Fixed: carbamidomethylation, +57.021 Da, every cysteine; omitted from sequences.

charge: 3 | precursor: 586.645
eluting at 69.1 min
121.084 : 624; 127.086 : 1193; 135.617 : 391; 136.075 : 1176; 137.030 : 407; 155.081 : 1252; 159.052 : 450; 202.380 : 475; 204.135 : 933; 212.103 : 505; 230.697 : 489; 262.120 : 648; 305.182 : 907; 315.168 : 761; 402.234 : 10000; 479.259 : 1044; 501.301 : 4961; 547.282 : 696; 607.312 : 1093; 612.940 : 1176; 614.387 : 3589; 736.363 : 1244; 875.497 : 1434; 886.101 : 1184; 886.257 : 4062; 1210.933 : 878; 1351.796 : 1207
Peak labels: 204.135 [y2 +GK] | 305.182 [y3 +T] | 402.234 [y4 +P] | 501.301 [y5 +V] | 614.387 [y6 +I] | 875.497 [y8 +NF] | 155.081 [b2 +GP] | 479.259 [b6] | 607.312 [b7 +Q] | 736.363 [b8 +E] | 127.086 [a2] | 212.103 [PGG internal] | 262.120 [FN internal]
Proposed sequence: GPPGGLQEFNFIVPTGK, 99%
Modifications: none | Calculated monoisotopic mass: 1756.9148 Da | Explained intensity: 67% | From protein: Far upstream element-binding protein 1 (FUBP1, Q96AE4) | Residues: 371-387 | Observed mass: 1756.913 Da | Specificity: one end was not made by the enzyme

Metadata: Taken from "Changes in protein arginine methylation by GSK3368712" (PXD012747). Source organism: Homo sapiens. Peptides were produced with trypsin as the protease. MS2 fragmentation method: HCD.